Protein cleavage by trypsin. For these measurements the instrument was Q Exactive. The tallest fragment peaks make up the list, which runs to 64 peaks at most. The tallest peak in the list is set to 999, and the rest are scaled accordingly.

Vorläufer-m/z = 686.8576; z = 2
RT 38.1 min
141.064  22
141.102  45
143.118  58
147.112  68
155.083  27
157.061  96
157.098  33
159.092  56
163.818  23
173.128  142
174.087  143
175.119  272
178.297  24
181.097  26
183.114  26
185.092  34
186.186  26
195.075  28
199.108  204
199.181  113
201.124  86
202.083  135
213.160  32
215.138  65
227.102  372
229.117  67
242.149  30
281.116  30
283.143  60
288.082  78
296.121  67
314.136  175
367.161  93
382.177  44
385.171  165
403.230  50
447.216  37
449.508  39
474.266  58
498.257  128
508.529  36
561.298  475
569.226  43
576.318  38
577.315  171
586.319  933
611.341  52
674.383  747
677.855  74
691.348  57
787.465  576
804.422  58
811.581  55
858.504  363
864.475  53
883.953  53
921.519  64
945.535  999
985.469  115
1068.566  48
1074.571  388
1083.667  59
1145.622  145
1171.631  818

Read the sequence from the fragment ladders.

A precursor at m/z 686.8576 with charge 2+ means a neutral mass of 1371.701 Da.

The y series goes from the C-terminus, and its starting value is water plus a proton (19.018):
y1 175.119: +156.101 = R
y3 403.230: +228.111 = a gap (could be D + L/I, or E + V, or M + P, in either order)
y4 474.266: +71.036 = A
y5 561.298: +87.032 = S
y6 674.383: +113.085 = L/I
y7 787.465: +113.082 = L/I
y8 858.504: +71.039 = A
y9 945.535: +87.031 = S
y10 1074.571: +129.036 = E
y11 1171.631: +97.060 = P
MH+ exceeds the last y ion by 201.08, corresponding to a gap (could be N + S, in either order)

So far the sequence reads (201.08 Da)PESALLSA(228.111 Da)R, with masses in place of the unread parts. I and L are not distinguished.

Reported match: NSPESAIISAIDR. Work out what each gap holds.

NS accounts for the 201.08 gap (calc. 201.075).
ID accounts for the 228.111 gap (calc. 228.111).
Peptide mass: 1371.699 Da (calculated).

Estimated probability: 0.99
Identified fragments: 157.098 [internal SP-28], 173.128 [internal IS-28], 174.087 [a2], 175.119 [y1], 183.114 [internal IS-18], 185.092 [internal SP], 199.108 [internal PE-28], 201.124 [internal IS], 202.083 [b2], 227.102 [internal PE], 229.117 [internal ID], 296.121 [internal SPE-18], 314.136 [internal SPE], 385.171 [internal PESA], 403.230 [y3], 474.266 [y4], 498.257 [internal PESAI], 561.298 [y5], 569.226 [b6-17], 577.315 [y11-18^2+], 586.319 [y11^2+], 611.341 [internal PESAII], 674.383 [y6], 677.855 [precursor-18^2+], 787.465 [y7], 858.504 [y8], 945.535 [y9], 1074.571 [y10], 1171.631 [y11]